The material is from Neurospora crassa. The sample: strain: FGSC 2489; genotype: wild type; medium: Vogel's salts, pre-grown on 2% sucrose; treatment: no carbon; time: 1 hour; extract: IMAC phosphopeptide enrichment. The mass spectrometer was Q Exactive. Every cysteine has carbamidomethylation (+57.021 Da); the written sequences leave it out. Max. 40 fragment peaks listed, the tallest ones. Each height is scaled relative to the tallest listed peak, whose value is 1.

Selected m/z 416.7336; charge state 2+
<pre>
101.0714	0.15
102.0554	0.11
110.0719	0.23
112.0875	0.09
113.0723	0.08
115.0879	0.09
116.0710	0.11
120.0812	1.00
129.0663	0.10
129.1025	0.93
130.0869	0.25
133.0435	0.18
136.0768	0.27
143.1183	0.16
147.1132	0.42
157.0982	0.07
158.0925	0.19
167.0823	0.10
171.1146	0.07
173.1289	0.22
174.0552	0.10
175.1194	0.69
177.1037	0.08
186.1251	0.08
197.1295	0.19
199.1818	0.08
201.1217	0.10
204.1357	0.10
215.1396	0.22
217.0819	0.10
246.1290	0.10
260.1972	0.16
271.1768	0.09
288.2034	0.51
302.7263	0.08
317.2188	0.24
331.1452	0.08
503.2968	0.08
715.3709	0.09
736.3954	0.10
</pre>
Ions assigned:
mz,ion
147.1132,y_1
260.1972,y_2
317.2188,y_3
129.1025,y_1-H2O
130.0869,y_1-NH3
102.0554,a_1
215.1396,a_2
133.0435,imm(C(cam))
Possible sequences:
- ELCIGLK: near certain, 99%
Modified residues: only the fixed ones | Chemical formula: C36H65N9O11S | Precursor error: +0.3 ppm | Matched intensity: 31% | Backbone bonds with an ion: 3 of 6 | Stretches of unproven order: E1-I4